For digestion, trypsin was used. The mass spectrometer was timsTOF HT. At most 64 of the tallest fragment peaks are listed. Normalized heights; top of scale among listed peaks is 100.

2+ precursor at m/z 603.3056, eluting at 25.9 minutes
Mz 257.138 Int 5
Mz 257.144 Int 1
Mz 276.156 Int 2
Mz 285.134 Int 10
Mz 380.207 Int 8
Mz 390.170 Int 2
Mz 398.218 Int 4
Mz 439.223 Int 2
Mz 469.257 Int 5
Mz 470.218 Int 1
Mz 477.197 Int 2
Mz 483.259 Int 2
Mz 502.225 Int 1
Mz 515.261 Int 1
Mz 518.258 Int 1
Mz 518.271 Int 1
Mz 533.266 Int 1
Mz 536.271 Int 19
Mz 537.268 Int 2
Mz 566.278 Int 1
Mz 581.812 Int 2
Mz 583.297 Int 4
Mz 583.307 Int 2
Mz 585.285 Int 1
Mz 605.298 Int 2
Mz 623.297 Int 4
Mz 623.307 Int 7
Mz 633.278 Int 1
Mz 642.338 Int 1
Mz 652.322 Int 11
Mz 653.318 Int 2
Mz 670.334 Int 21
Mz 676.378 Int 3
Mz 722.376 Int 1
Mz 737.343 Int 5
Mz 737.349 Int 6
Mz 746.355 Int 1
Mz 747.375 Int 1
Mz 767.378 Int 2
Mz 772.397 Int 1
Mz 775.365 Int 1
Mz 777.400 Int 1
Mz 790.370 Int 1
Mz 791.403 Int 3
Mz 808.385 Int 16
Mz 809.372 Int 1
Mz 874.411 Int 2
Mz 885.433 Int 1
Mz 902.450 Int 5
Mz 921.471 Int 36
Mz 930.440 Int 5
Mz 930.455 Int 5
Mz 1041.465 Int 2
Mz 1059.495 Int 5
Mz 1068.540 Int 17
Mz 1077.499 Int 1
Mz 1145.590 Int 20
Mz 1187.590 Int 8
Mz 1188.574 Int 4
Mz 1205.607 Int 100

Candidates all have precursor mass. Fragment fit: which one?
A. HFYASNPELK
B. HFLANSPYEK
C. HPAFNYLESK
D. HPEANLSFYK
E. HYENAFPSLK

Pick B, HFLANSPYEK.

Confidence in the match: 0.99
Peak identities: 276.156 [y2], 439.223 [y3], 536.271 [y4], 623.307 [y5], 737.349 [y6], 808.385 [y7], 921.471 [y8], 1068.540 [y9], 285.134 [b2], 398.218 [b3], 469.257 [b4], 583.297 [b5], 670.334 [b6], 767.378 [b7], 930.440 [b8], 1059.495 [b9], 518.258 [y4-18], 605.298 [y5-18], 790.370 [y7-18], 380.207 [b3-18], 566.278 [b5-17], 652.322 [b6-18], 1041.465 [b9-18], 257.138 [a2], 642.338 [a6], 902.450 [a8], 477.197 [internal SPYE]